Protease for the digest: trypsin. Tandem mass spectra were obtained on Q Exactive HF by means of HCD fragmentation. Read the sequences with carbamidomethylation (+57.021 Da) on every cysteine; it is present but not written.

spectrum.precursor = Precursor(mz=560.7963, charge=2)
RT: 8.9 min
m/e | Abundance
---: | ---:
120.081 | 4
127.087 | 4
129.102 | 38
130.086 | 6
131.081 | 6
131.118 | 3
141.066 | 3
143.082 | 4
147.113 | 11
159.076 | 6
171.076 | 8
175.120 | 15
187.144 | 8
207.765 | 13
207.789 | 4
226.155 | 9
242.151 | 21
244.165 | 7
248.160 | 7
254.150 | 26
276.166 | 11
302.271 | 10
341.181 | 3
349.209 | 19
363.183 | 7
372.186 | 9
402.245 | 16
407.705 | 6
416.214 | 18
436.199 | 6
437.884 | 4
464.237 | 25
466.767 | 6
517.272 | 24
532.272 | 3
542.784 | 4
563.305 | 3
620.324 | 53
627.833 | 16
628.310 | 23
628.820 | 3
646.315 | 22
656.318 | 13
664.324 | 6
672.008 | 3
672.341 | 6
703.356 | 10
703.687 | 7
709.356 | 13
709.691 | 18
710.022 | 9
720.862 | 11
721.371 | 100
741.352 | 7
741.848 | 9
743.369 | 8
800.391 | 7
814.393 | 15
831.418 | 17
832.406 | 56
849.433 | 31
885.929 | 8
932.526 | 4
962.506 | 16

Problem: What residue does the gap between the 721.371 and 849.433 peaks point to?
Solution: Here the gap is 128.062, a match for glutamine (Q) with its residue mass of 128.059.

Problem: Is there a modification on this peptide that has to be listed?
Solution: None to report.

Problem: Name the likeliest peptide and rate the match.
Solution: GTIQTGVDTTK, 0.99

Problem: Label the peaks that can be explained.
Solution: y_1-H2O = 129.102; y_1-NH3 = 130.086; a_2 = 131.081; b_2-H2O = 141.066; y_1 = 147.113; b_2 = 159.076; IQ internal = 242.151; a_3 = 244.165; y_2 = 248.160; b_3-H2O = 254.150; y_3 = 349.209; y_8-H2O²⁺ = 416.214; y_4 = 464.237; y_5 = 563.305; y_6 = 620.324; y_7-H2O = 703.356; y_7 = 721.371; y_8-H2O = 831.418; y_8-NH3 = 832.406; y_8 = 849.433; y_9 = 962.506

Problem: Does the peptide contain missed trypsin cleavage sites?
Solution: None present.

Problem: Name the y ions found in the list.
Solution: y1, y2, y3, y4, y5, y6, y7, y8 and y9.

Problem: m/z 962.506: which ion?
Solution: m/z 962.506 is due to y_9, that is, the last 9 residues (IQTGVDTTK), charge 1+.